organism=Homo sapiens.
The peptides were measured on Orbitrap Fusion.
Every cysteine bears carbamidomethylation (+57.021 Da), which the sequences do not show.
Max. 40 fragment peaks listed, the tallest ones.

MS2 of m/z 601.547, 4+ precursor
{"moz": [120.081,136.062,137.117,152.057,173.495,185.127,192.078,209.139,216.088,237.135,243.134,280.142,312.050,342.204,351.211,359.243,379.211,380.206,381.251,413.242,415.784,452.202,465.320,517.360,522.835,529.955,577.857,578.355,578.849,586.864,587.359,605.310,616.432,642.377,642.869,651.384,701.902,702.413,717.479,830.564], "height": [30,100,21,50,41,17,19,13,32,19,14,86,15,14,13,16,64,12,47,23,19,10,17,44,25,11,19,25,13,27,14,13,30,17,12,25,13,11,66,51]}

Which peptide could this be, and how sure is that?
AAHVPENS(ph)DTEQDVLTVK(+8)PVR(+10) - 95%

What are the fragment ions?
280.142: b3, 717.479: y6, 379.211: b4, 830.564: y7, 381.251: y3, 517.360: y4, 616.432: y5, 586.864: y10^2+, 578.355: y10-17^2+, 522.835: y9^2+, 651.384: y11^2+, 577.857: y10-18^2+, 237.135: HV internal, 415.784: y7^2+, 465.320: y8^2+, 642.377: y11-18^2+, 185.127: y1, 359.243: y6^2+, 587.359: y10^2+ M+1, 578.849: y10-17^2+ M+1, 351.211: a4, 209.139: HV-28 internal, 701.902: y12^2+, 605.310: b6, 642.869: y11-17^2+, 702.413: y12^2+ M+1, 452.202: b9-98^2+

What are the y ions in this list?
y1, y3, y4, y5, y6, y7, y8, y9, y10, y11 and y12.